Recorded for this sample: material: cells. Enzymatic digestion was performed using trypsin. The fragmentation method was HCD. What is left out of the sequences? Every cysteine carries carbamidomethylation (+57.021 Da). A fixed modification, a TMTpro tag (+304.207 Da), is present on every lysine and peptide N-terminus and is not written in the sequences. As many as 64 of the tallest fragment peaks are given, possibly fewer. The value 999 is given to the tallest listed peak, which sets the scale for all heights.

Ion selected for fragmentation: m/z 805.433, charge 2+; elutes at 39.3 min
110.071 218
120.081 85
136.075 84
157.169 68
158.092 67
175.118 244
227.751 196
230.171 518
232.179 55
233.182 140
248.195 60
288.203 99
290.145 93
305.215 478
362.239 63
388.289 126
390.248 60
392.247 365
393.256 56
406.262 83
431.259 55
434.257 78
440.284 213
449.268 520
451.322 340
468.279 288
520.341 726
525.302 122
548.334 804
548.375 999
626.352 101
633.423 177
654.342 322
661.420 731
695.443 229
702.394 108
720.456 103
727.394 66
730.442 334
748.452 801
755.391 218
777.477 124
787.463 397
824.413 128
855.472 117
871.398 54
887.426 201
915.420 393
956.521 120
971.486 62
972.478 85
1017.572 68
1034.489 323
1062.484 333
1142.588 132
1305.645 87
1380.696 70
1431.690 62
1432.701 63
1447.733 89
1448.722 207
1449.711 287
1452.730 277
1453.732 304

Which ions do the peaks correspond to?
451.322 (y1 +K), 548.375 (y2 +P), 695.443 (y3 +F), 855.472 (y4 +C), 956.521 (y5 +T), 1142.588 (y7 +GE), 468.279 (b1 +Y), 525.302 (b2 +G), 654.342 (b3 +E), 755.391 (b4 +T), 915.420 (b5 +C), 1062.484 (b6 +F), 440.284 (a1), 626.352 (a3), 727.394 (a4), 887.426 (a5), 1034.489 (a6), 120.081 (imm(F)), 136.075 (imm(Y)), 305.215 (intact tag)

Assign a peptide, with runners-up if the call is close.
YGETCFPK
Match probability: 99%
Other candidates: nothing close

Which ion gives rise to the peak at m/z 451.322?
The peak at m/z 451.322 comes from y1, that is, the last residue (K), charge 1+.

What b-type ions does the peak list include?
b1, b2, b3, b4, b5 and b6.

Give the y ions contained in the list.
y1, y2, y3, y4, y5 and y7.

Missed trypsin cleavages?
Count: 0.